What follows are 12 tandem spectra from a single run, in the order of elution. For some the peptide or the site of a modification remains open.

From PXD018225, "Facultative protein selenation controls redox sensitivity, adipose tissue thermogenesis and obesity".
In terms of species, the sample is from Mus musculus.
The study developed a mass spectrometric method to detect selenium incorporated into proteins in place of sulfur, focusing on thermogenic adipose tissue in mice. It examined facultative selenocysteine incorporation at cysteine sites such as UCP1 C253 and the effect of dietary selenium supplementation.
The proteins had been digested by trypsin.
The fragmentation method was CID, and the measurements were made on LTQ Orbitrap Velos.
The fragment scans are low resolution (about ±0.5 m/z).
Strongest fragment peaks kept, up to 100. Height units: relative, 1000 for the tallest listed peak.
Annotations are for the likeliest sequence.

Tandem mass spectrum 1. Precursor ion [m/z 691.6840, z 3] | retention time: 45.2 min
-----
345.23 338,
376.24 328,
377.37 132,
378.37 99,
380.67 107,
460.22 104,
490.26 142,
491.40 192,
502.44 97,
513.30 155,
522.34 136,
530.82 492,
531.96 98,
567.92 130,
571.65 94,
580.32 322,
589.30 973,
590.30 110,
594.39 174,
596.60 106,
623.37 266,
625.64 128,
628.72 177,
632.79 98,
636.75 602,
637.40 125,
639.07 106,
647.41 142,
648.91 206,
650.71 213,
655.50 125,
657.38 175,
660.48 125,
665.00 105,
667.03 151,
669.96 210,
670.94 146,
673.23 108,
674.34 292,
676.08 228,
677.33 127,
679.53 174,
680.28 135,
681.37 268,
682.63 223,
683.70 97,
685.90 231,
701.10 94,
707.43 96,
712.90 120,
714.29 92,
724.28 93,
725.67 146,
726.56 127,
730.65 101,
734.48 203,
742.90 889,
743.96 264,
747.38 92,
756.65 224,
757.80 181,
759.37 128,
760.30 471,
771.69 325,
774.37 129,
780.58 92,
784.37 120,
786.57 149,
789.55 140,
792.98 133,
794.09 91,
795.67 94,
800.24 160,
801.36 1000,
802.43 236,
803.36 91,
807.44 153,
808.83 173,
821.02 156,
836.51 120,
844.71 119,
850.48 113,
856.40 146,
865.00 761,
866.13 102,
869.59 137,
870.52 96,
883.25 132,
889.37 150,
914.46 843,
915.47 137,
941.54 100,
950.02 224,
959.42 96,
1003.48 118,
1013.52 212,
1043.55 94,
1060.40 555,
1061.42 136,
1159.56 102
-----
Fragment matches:
345.23 → y3 +VAR
460.22 → y4 +D
623.37 → y5 +Y
760.30 → y6 +H
889.37 → y7 +E
1003.48 → y8 +N
502.44 → y8²⁺
1060.40 → y9 +G
530.82 → y9²⁺
1159.56 → y10 +V
580.32 → y10²⁺
636.75 → y11²⁺ +I
742.90 → y13²⁺ +PN(deam)
589.30 → b3 +(tmt)-IMD
801.36 → b5 +PN(deam)
1013.52 → b7 +IV
657.38 → b10²⁺ +GNE
807.44 → b12²⁺ +HY
865.00 → b13²⁺ +D
950.02 → b15²⁺ +VA
784.37 → b5-NH3
914.46 → b6 or b14²⁺
590.30 → b3 iso1
802.43 → b5 iso1
1061.42 → y9 iso1
Candidates: {"(tmt)-IMDPN(deam)IVGNEHYDVAR": "99%"}
Molecular formula: C87[13C]4H142N23[15N]O29S
Monoisotopic mass: 2072.0200 Da
Bond coverage: 11 of 15
Protein's organism: Mus musculus

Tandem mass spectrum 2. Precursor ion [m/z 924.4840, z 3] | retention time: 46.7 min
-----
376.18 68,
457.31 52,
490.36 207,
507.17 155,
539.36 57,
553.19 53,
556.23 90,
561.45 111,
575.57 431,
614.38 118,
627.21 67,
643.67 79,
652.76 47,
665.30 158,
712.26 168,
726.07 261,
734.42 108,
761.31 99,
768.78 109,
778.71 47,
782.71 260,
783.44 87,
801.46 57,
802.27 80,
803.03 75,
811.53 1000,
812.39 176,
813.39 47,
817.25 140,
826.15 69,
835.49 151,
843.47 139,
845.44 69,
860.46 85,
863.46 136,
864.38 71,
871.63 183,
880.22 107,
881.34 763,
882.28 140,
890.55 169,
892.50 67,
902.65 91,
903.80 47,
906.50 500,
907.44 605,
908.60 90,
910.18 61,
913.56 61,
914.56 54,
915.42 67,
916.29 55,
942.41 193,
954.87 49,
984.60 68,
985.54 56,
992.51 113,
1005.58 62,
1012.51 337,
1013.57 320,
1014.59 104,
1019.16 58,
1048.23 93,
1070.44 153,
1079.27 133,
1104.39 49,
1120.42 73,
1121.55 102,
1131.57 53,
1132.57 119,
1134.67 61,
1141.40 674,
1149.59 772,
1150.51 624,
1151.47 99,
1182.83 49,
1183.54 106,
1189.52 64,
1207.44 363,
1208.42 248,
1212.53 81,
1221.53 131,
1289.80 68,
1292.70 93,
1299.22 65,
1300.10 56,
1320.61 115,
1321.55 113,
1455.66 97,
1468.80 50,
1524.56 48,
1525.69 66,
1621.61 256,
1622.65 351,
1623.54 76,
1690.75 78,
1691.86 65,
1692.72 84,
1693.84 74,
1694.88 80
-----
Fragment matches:
490.36 → y4
863.46 → y7 +EED
992.51 → y8 +E
1120.42 → y9 +Q
1207.44 → y10 +S
1320.61 → y11 +L
1524.56 → y13 +GF
1621.61 → y14 +P
811.53 → y14²⁺
880.22 → y15²⁺ +H
1079.27 → y19²⁺
614.38 → b3 +(tmt)-LRD
913.56 → b6 +EAV
457.31 → b6²⁺
1012.51 → b7 +V
1149.59 → b8 +H
575.57 → b8²⁺
726.07 → b11²⁺ +PGF
782.71 → b12²⁺ +L
1019.16 → b16²⁺
1141.40 → b18²⁺ +ED
761.31 → b18³⁺
1189.52 → y10-H2O
802.27 → y14-H2O²⁺
1005.58 → y18-H2O²⁺
1131.57 → b8-H2O
1121.55 → a8
734.42 → y12²⁺ or y6
864.38 → y7 iso1
1150.51 → b8 iso1
1208.42 → y10 iso1
1321.55 → y11 iso1
Candidates: {"(tmt)-LRDEAVVHPGFLSQEEEDTLTR isolated at M+1": "85%", "(tmt)-LRDEAVVHPGFLSQ(deam)EEEDTLTR": "15%"}
A deamidated peptide is hard to tell from a heavier isotope of the unmodified one.
Molecular formula: C117[13C]4H193N32[15N]O41
Monoisotopic mass: 2769.4136 Da
Bond coverage: 12 of 21
Protein's organism: Mus musculus

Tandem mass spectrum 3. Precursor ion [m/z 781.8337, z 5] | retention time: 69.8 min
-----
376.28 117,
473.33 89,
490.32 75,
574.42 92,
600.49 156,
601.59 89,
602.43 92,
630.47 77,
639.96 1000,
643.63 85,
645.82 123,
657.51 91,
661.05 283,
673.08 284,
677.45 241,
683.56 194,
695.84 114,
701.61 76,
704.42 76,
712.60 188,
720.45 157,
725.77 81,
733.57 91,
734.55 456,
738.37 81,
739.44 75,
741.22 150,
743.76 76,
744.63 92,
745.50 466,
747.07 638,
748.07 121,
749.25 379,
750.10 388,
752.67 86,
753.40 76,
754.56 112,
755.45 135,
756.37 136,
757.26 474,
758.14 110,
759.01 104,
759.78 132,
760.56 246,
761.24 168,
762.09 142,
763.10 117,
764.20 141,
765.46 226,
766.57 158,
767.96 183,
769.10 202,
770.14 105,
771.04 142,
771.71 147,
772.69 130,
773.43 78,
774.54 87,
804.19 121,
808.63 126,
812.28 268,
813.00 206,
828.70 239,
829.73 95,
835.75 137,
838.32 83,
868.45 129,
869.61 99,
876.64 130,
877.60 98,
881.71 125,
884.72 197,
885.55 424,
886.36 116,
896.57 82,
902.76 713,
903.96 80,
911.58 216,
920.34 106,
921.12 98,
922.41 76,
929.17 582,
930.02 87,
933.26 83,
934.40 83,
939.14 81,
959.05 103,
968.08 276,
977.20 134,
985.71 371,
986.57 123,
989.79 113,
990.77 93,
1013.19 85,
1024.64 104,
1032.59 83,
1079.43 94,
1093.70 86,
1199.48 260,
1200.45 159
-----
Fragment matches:
376.28 → y1 +K(tmt)
868.45 → y4 +TC(nem)Y
1199.48 → y7 +PSM(ox)
885.55 → y10²⁺ +NVK(tmt)
929.17 → y11²⁺ +S
985.71 → y12²⁺ +I
743.76 → b3 +(tmt)-VK(tmt)G
661.05 → b8²⁺
734.55 → b9²⁺ +F
911.58 → b13²⁺
968.08 → b14²⁺ +I
1024.64 → b15²⁺ +I
749.25 → y3-H2O
902.76 → b19³⁺ or b13-H2O²⁺
1200.45 → y7 iso1
Candidates: {"(tmt)-VK(tmt)GYENGNFVGPTIISNVK(tmt)PSM(ox)TC(nem)YK(tmt) isolated at M+1": "90%", "(tmt)-VK(tmt)GYENGNFVGPTIISNVK(tmt)P(ox)SMTC(nem)YK(tmt) isolated at M+1": "10%"}
The peaks do not settle the modification site.
Molecular formula: C165[13C]16H287N37[15N]4O49S2
Monoisotopic mass: 3903.1086 Da
Bond coverage: 10 of 25
Protein's organism: Mus musculus

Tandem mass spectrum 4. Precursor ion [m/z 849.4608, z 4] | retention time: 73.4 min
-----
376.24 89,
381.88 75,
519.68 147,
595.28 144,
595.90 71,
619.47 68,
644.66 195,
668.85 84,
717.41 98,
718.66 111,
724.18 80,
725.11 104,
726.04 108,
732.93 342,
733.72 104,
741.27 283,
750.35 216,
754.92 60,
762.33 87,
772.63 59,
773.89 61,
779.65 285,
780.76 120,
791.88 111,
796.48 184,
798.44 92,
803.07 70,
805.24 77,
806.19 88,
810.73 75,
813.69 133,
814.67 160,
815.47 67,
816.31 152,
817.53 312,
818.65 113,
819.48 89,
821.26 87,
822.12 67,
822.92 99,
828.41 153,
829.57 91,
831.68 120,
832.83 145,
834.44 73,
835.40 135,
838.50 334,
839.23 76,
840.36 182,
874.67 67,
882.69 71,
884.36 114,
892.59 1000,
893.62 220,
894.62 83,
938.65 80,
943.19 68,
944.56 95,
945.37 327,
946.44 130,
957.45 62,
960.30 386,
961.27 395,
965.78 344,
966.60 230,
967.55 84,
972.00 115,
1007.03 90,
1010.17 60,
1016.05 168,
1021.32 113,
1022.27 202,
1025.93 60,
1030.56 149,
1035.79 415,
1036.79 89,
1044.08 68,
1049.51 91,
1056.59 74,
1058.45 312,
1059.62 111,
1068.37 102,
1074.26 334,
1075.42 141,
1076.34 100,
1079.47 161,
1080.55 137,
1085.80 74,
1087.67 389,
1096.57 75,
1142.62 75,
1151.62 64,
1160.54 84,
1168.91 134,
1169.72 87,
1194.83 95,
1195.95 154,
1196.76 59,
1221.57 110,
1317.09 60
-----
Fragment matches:
762.33 → y4
381.88 → y4²⁺
892.59 → y11²⁺
965.78 → y12²⁺ +F
644.66 → y12³⁺
1087.67 → y14²⁺ +NE
817.53 → y16³⁺ +LY
717.41 → b4
816.31 → b5 +V
945.37 → b6 +E
1058.45 → b7 +L
1221.57 → b8 +Y
732.93 → b10²⁺ +NE
1317.09 → b18²⁺
1074.26 → b21³⁺ +K(tmt)N(deam)D
798.44 → b5-H2O
1030.56 → y13²⁺ or a7
946.44 → b6 iso1
1059.62 → b7 iso1
Candidates: {"(tmt)-QETEVELYNEFPEPIK(tmt)LDK(tmt)N(deam)DR": "85%", "another sequence or form": "15%"}
Molecular formula: C143[13C]12H243N32[15N]3O49
Monoisotopic mass: 3393.7913 Da
Bond coverage: 9 of 21
Protein's organism: Mus musculus

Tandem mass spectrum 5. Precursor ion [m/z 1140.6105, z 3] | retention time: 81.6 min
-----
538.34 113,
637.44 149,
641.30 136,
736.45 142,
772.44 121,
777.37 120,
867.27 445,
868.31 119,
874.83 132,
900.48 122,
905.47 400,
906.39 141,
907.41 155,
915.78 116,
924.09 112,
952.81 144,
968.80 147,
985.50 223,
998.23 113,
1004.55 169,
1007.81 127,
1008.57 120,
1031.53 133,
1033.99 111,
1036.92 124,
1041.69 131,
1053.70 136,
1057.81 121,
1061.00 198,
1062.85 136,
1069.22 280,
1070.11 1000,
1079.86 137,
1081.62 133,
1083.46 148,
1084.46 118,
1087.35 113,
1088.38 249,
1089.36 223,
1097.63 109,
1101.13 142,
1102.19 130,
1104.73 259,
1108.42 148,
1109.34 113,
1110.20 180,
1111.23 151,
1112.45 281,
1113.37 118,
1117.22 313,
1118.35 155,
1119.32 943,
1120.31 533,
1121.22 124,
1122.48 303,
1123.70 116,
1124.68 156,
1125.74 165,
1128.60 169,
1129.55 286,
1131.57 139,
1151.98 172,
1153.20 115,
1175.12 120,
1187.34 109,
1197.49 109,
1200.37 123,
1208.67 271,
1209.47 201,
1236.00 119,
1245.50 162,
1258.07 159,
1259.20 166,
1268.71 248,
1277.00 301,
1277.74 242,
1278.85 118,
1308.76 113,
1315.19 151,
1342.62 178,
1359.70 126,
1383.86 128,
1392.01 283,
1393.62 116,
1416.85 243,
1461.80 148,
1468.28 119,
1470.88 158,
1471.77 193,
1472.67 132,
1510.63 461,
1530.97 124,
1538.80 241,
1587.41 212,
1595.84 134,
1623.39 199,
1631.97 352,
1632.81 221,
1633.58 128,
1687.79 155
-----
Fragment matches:
777.37 → y8
1004.55 → y11 +VGA
1117.22 → y12 +L
1245.50 → y13 +Q
1359.70 → y14 +N
1687.79 → y17 +NTL
1087.35 → y19²⁺ +K(tmt)E
1277.00 → y23²⁺
1392.01 → y25²⁺ +VM
1538.80 → y28²⁺ +HGV
867.27 → b6
924.09 → b13²⁺
1151.98 → b17²⁺
1208.67 → b18²⁺ +L
1258.07 → b19²⁺ +V
1530.97 → b26²⁺
1623.39 → b28²⁺ +GQ
905.47 → y10 or b22³⁺
868.31 → b6 iso1
1118.35 → y12 iso1
Candidates: {"(tmt)-NHGVVMPD(-h2o)ANK(tmt)ENTLNQLVGAAFGAAGQR": "65%", "(tmt)-NHGVVMPDANK(tmt)E(-h2o)NTLNQLVGAAFGAAGQR": "20%", "another sequence or form": "15%"}
The peaks do not settle the modification site.
Protein's organism: Mus musculus

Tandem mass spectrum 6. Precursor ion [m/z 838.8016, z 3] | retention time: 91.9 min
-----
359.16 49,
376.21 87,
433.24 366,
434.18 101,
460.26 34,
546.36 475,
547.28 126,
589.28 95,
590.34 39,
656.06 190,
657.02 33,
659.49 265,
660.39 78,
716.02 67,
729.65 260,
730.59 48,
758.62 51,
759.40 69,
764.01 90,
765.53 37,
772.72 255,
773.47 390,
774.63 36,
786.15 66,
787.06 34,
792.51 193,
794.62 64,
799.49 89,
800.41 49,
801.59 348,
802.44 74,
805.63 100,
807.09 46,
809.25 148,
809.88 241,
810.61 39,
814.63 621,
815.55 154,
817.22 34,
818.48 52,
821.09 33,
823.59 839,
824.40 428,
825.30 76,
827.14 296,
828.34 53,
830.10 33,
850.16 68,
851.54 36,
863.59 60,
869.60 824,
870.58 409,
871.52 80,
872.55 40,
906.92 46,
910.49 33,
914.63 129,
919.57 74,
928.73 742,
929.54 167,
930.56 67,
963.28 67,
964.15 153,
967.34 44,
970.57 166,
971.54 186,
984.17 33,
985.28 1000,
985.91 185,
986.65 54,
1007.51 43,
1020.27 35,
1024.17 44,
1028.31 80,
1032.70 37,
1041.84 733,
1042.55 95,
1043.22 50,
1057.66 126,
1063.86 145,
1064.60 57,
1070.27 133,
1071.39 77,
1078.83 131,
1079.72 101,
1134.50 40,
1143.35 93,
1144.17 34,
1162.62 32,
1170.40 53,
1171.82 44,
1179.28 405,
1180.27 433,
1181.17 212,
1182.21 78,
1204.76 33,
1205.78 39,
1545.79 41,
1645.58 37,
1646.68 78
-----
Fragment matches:
773.47 → y6
1042.55 → y8 +RL
764.01 → y12²⁺
799.49 → y13²⁺ +A
1028.31 → y17²⁺
1078.83 → y18²⁺ +T
814.63 → b12²⁺
970.57 → b7-NH3
1057.66 → b8-NH3
805.63 → b12-H2O²⁺
774.63 → y6 iso1
Candidates: {"(tmt)-QTEQSIASRIQRLLQDNQR isolated at M+1": "90%", "(tmt)-Q(deam)TEQSIASRIQRLLQDNQR": "10%"}
A deamidated peptide is hard to tell from a heavier isotope of the unmodified one.
Molecular formula: C101[13C]4H182N35[15N]O35
Monoisotopic mass: 2512.3673 Da
Bond coverage: 7 of 18
Protein's organism: Mus musculus

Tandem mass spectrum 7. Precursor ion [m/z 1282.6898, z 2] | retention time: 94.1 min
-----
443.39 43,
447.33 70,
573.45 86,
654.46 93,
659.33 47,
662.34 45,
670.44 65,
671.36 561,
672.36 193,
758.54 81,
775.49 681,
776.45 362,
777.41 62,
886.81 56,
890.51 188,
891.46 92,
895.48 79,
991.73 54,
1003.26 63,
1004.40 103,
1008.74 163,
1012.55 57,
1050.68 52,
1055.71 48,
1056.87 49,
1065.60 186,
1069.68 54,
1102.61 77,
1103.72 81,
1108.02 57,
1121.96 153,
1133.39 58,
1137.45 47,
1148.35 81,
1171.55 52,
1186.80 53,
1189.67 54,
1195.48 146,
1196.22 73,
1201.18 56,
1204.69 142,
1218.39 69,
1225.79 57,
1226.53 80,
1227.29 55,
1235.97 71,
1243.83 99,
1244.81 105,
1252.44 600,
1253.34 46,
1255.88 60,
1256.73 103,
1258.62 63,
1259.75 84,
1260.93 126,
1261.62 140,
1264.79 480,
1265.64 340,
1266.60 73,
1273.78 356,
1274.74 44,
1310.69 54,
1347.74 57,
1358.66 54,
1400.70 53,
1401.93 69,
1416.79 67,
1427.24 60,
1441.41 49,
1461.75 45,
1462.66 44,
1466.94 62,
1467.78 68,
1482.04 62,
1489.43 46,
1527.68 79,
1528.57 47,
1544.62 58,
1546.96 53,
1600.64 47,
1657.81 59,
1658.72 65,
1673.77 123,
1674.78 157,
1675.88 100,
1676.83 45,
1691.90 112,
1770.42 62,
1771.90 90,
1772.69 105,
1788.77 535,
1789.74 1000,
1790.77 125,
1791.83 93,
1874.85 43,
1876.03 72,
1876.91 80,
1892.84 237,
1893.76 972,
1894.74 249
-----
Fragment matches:
662.34 → y5
775.49 → y6 +L
890.51 → y7 +D
1261.62 → y10 +NQE
1461.75 → y12 +SL
1674.78 → y14 +NV
1892.84 → y16 +SM
1004.40 → y17²⁺ +D
671.36 → b4
1102.61 → b8
1189.67 → b9 +S
1416.79 → b11 +LN
1544.62 → b12 +Q
1673.77 → b13 +E
1788.77 → b14 +D
1008.74 → b16²⁺ +LN
1657.81 → y14-NH3
1874.85 → y16-H2O
654.46 → b4-NH3
1171.55 → b9-H2O
1527.68 → b12-NH3
758.54 → b5 or y6-NH3
672.36 → b4 iso1
776.45 → y6 iso1
891.46 → y7 iso1
1462.66 → y12 iso1
1528.57 → b12-NH3 iso1
1658.72 → y14-NH3 iso1
1675.88 → y14 iso1
Candidates: {"(tmt)-GRLDSMNVSLNQEDLNLLFR isolated at M+1": "95%"}
Molecular formula: C107[13C]4H184N31[15N]O35S
Monoisotopic mass: 2562.3427 Da
Bond coverage: 12 of 19
Protein's organism: Mus musculus

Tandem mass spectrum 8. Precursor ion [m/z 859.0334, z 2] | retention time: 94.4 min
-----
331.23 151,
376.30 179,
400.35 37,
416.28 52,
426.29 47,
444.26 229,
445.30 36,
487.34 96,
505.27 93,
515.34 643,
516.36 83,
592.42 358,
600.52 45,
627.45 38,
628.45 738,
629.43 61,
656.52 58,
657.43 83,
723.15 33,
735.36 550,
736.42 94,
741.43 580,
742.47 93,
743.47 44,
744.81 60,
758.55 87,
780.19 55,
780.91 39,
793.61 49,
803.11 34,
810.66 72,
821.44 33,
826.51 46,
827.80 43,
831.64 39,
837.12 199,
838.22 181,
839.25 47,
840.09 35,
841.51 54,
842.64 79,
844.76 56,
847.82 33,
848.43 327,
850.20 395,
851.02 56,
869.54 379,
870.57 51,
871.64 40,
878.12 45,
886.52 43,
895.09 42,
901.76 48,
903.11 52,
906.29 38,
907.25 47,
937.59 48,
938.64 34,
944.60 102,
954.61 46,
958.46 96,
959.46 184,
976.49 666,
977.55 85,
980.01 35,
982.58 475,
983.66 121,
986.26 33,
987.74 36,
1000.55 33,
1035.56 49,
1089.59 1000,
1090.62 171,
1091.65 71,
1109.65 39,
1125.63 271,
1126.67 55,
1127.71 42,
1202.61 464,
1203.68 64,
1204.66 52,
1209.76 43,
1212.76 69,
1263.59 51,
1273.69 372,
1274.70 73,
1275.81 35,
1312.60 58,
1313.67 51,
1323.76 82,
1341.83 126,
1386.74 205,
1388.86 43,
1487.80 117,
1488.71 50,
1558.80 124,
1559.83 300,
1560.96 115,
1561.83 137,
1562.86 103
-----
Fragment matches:
376.30 → y1 +K(tmt)
505.27 → y2 +E
592.42 → y3 +S
735.36 → y4 +E(me)
848.43 → y5 +I
976.49 → y6 +Q
1089.59 → y7 +L
1202.61 → y8 +I
1273.69 → y9 +A
1386.74 → y10 +L
331.23 → b1 +(tmt)-T
444.26 → b2 +L
515.34 → b3 +A
628.45 → b4 +I
741.43 → b5 +L
869.54 → b6 +Q
982.58 → b7 +I
1125.63 → b8 +E(me)
1212.76 → b9 +S
1341.83 → b10 +E
958.46 → y6-H2O
959.46 → y6-NH3
426.29 → b2-H2O
1323.76 → b10-H2O
416.28 → a2
487.34 → a3
841.51 → a6
954.61 → a7
850.20 → precursor-H2O²⁺
445.30 → b2 iso1
516.36 → b3 iso1
629.43 → b4 iso1
736.42 → y4 iso1
742.47 → b5 iso1
870.57 → b6 iso1
977.55 → y6 iso1
983.66 → b7 iso1
1090.62 → y7 iso1
1126.67 → b8 iso1
1203.68 → y8 iso1
1274.70 → y9 iso1
Candidates: {"(tmt)-TLAILQIE(me)SEK(tmt)": "90%"}
Molecular formula: C72[13C]8H139N15[15N]2O23
Monoisotopic mass: 1716.0439 Da
Bond coverage: 10 of 10
Protein's organism: Mus musculus

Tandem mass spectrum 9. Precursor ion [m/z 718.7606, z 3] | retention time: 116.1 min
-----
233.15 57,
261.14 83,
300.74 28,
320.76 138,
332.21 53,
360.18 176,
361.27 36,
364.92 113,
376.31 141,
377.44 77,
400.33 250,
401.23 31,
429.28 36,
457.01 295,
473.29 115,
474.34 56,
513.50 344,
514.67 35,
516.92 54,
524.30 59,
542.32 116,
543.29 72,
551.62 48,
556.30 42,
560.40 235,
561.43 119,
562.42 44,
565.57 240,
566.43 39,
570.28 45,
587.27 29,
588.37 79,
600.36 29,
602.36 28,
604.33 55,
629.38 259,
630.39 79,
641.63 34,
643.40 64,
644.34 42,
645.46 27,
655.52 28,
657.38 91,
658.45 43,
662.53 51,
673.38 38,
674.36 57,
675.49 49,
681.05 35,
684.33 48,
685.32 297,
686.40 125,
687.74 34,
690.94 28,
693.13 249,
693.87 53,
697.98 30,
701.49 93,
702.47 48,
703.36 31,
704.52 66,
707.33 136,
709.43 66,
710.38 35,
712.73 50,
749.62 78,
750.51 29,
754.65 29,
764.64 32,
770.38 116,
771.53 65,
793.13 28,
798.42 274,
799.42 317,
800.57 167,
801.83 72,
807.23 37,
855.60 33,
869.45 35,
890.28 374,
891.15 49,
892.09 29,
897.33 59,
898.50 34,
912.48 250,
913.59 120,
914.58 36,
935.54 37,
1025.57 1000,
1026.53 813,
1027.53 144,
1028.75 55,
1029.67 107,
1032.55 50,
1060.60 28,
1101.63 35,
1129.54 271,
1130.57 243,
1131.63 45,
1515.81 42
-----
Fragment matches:
376.31 → y1 +K(tmt)
560.40 → y3 +PS
657.38 → y4 +N(-nh3)
770.38 → y5 +L
869.45 → y6 +V
1032.55 → y7 +Y
516.92 → y7²⁺
1129.54 → y8 +P
565.57 → y8²⁺
600.36 → b3 +(tmt)-EQL
364.92 → b4²⁺ +Q
799.42 → b5 +A
400.33 → b5²⁺
912.48 → b6 +L
1025.57 → b7 +I
513.50 → b7²⁺
643.40 → b9²⁺ +PY
693.13 → b10²⁺ +V
798.42 → b12²⁺ +LN(-nh3)
890.28 → b14²⁺ +PS
542.32 → y3-H2O
658.45 → y4 iso1
771.53 → y5 iso1
800.57 → b5 iso1
913.59 → b6 iso1
1026.53 → b7 iso1
1130.57 → y8 iso1
Candidates: {"(tmt)-EQLQALIPYVLN(-nh3)PSK(tmt)": "70%", "another sequence or form": "30%"}

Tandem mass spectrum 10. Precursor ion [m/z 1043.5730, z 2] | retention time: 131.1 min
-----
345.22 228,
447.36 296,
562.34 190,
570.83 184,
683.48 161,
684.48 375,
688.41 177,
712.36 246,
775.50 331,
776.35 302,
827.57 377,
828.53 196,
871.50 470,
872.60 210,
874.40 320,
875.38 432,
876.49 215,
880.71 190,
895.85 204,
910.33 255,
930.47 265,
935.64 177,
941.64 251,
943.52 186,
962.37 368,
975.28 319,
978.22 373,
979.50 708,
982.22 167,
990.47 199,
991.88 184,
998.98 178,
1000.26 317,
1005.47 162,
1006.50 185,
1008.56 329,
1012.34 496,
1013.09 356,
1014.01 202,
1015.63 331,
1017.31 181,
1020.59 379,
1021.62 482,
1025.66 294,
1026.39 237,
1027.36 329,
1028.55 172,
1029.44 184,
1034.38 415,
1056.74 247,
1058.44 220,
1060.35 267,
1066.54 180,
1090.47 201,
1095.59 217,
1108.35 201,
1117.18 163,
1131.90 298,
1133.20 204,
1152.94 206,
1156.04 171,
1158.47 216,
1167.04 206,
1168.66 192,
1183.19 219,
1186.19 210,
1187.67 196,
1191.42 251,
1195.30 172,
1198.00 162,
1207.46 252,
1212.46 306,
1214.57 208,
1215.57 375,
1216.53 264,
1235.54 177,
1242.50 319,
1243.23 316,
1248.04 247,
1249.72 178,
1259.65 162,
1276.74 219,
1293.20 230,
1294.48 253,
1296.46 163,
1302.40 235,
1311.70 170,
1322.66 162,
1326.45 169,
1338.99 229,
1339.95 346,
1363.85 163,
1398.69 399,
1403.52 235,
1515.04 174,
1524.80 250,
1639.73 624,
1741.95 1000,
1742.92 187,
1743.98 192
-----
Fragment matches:
447.36 → y2 +AK(tmt)
562.34 → y3 +D
871.50 → y6 +PVI
1212.46 → y8 +C(nem)L
1398.69 → y9 +W
1741.95 → y12 +TLE
345.22 → b1 +(tmt)-N(deam)
688.41 → b4 +TLE
874.40 → b5 +W
1215.57 → b7 +C(nem)L
1524.80 → b10 +PVI
1639.73 → b11 +D
1034.38 → precursor-H2O²⁺
872.60 → y6 iso1
1216.53 → b7 iso1
1742.92 → y12 iso1
Candidates: {"(tmt)-N(deam)TLEWC(nem)LPVIDAK(tmt)": "95%"}
Molecular formula: C90[13C]8H154N18[15N]2O27S
Monoisotopic mass: 2085.1222 Da
Bond coverage: 6 of 12
Protein's organism: Mus musculus

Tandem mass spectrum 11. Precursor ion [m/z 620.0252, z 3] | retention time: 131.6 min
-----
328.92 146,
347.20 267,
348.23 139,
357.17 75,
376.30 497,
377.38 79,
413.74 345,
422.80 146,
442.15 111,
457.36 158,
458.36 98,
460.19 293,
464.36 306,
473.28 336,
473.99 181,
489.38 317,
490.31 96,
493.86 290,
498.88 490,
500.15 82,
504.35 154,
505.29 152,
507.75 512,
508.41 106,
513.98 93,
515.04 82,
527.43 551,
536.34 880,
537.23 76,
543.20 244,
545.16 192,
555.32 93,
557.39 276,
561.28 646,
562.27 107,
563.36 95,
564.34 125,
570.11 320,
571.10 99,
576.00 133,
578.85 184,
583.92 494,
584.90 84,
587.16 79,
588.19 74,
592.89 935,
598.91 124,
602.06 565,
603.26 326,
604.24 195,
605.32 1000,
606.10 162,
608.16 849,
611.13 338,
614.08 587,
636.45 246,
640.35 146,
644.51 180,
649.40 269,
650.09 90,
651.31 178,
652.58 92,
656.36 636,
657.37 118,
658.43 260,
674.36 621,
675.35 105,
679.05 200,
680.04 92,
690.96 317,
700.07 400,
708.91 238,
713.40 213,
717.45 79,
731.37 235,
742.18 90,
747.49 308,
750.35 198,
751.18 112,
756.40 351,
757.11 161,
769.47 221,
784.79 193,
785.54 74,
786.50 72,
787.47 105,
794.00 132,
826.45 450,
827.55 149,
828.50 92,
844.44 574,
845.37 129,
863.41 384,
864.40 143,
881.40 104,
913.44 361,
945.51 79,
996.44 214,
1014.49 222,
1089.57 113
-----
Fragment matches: no ion series assigned
Candidates: unidentified

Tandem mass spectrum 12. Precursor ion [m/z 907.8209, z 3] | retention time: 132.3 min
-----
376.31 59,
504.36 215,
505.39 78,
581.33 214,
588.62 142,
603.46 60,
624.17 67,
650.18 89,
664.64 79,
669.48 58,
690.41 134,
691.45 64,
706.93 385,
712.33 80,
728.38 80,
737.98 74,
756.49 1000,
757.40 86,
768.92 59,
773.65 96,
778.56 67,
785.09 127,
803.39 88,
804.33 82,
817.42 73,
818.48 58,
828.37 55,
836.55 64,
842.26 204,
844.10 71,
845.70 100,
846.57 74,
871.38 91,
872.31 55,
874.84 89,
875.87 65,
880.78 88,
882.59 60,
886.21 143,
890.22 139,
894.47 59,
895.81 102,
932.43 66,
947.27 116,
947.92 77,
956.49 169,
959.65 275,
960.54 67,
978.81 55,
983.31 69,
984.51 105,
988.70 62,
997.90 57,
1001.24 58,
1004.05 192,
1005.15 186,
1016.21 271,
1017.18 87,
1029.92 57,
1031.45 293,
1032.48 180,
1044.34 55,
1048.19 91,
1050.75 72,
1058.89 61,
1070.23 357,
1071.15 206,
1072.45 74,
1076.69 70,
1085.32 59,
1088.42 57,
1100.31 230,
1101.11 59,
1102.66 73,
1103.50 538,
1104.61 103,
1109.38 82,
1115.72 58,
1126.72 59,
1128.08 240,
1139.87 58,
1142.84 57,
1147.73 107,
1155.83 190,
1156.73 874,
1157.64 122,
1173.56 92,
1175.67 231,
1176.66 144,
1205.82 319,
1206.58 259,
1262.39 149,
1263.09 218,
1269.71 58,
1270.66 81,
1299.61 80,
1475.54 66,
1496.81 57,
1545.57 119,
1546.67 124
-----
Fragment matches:
376.31 → y1 +K(tmt)
504.36 → y2 +Q
603.46 → y3 +V
690.41 → y4 +S
803.39 → y5 +L
1175.67 → y8 +PQF
895.81 → y14²⁺
817.42 → b5
932.43 → b6 +D
1031.45 → b7 +V
1475.54 → b11
1546.67 → b12 +A
1109.38 → b18²⁺
1173.56 → b19²⁺ +Q
505.39 → y2 iso1
691.45 → y4 iso1
1032.48 → b7 iso1
1176.66 → y8 iso1
Candidates: {"(tmt)-DMDLIDVN(-nh3)EAFAPQFLSVQK(tmt)": "40%", "another sequence or form": "60%"}